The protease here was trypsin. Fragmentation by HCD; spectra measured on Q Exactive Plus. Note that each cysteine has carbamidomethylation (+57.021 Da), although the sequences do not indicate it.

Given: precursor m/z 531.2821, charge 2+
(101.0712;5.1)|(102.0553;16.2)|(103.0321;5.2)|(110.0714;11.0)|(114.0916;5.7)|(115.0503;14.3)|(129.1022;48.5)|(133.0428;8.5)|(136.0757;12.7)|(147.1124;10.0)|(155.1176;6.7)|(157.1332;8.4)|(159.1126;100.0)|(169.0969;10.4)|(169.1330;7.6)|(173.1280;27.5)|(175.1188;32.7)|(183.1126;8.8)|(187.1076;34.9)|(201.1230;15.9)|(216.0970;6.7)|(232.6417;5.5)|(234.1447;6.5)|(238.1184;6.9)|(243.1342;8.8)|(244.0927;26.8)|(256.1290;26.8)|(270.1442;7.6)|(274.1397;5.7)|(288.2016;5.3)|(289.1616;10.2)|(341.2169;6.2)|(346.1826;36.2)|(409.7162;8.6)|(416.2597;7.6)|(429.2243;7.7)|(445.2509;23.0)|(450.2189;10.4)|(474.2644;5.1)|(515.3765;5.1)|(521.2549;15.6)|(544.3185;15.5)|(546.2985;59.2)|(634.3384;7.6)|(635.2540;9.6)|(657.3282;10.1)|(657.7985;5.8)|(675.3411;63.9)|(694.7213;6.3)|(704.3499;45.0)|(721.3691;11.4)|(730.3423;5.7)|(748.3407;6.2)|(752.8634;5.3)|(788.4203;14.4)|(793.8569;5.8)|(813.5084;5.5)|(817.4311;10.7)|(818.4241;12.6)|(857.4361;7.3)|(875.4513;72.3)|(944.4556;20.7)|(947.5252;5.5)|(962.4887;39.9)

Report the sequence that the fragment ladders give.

With a charge of 2+, the precursor at m/z 531.2821 amounts to 1060.550 Da as a neutral molecule.

With water plus a proton (19.018) as the starting point, the y ladder from the C-terminus reads:
y1 175.1188: +156.1010 = R
y 289.1616: +114.0428 = maybe N, or G + G
y 346.1826: +57.0210 = G
y 445.2509: +99.0683 = V
y 546.2985: +101.0476 = T
y 675.3411: +129.0426 = E
y 788.4203: +113.0792 = L/I
y 875.4513: +87.0310 = S
y 962.4887: +87.0374 = S
Step from the last y ion to MH+: 99.07 = V

From the N-terminus, the b series, with one proton (1.007) as its origin:
b2 187.1076: +186.1003 = maybe S + V; order not shown
b3 274.1397: +87.0321 = S

Putting the steps together: VSSLETVG{114.0428}R. This is not a full sequence. L = Leu or Ile.

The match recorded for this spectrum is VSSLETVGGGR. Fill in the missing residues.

Gap 114.0428 -> GG (114.043)
Peptide mass: 1060.551 Da (calculated).

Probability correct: 99%
Peaks accounted for:
175.1188  y1
289.1616  y3
346.1826  y4
445.2509  y5
546.2985  y6
675.3411  y7
788.4203  y8
875.4513  y9
962.4887  y10
187.1076  b2
274.1397  b3
657.3282  y7-H2O
429.2243  y9-H2O++
169.0969  b2-H2O
256.1290  b3-H2O
159.1126  a2
115.0503  GG internal
173.1280  SL-CO internal
183.1126  SL-H2O internal
201.1230  SL internal
243.1342  LE internal
102.0553  E immonium